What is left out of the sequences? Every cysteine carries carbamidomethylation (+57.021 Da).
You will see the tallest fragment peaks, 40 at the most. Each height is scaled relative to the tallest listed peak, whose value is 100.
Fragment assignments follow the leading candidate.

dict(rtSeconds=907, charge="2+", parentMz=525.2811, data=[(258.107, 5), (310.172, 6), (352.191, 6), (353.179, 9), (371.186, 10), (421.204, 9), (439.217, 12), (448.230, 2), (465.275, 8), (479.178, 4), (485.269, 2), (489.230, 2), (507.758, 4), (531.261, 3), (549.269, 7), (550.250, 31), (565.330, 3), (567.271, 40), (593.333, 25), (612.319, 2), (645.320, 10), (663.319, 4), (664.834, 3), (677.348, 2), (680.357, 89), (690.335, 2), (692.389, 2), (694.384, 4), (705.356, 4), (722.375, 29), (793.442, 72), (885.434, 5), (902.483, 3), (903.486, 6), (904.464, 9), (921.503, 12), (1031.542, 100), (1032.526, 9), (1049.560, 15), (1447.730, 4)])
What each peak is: {"310.172": "y2", "439.217": "y3", "567.271": "y4", "680.357": "y5", "793.442": "y6", "921.503": "y7", "421.204": "y3-H2O", "549.269": "y4-H2O", "550.250": "y4-NH3", "663.319": "y5-NH3", "903.486": "y7-H2O", "904.464": "y7-NH3", "352.191": "b3-H2O", "353.179": "b3-NH3", "465.275": "b4-H2O", "593.333": "b5-H2O", "722.375": "b6-H2O", "885.434": "b7-H2O", "1049.560": "precursor", "258.107": "int. QE"}
Peptide call: QQILQEYK, high, 99%
Mods: none
Formula: C47H76N12O15
Monoisotopic mass: 1048.5553 Da
Precursor mass error: -7.3 ppm
Intensity explained: 69%
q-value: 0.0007
Observed mass: 1048.548 Da
Cleavage: one end was not made by the enzyme

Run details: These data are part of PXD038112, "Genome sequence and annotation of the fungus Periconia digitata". The sample originates from Periconia digitata. The sample: strain: Y3 (CNCM I-4278); material: mycelium. The peptides result from digestion with trypsin. Source instrument: timsTOF Pro.